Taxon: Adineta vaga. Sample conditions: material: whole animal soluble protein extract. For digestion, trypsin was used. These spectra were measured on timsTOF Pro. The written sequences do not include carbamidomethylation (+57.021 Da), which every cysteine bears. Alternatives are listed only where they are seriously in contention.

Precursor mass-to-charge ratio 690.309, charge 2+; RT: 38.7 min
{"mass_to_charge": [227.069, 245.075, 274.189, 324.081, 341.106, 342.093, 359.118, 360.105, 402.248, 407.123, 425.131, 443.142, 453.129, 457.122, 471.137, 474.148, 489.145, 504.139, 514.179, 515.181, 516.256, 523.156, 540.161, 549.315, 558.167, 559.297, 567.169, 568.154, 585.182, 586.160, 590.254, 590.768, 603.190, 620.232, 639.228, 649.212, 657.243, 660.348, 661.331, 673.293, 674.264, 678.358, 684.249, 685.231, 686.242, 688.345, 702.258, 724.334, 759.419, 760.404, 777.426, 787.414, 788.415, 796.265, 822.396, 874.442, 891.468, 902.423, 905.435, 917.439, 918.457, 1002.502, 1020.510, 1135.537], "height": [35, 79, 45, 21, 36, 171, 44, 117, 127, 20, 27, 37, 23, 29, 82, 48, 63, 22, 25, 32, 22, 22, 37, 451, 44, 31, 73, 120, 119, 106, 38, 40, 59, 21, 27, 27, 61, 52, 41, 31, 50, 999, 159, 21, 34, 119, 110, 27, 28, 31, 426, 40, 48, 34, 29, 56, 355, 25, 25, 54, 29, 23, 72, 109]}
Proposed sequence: EDDENVEFQVR
Reliability: confident
Chemical formula: C57H86N16O24
Theoretical neutral mass: 1378.6001 Da
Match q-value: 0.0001
Neutral mass: 1378.603 Da
Stretches of unproven order: E1-D2, V10-R11
Peaks accounted for:
y5 678.358
y4 549.315
y6 777.426
y7 891.468
b3-18 342.093
b6-18 684.249
y3 402.248
b5-18 585.182
b3 360.105
b6 702.258
y9 1135.537
b5-17 586.160
b4-18 471.137
b2 245.075
y8 1020.510
b4 489.145
b5 603.190
y7-17 874.442
y5-18 660.348
a6 674.264
DDEN internal 474.148
y2 274.189
DEN internal 359.118
y5-17 661.331
b2-18 227.069
y6-17 760.404
y6-18 759.419
y8-18 1002.502
b6-17 685.231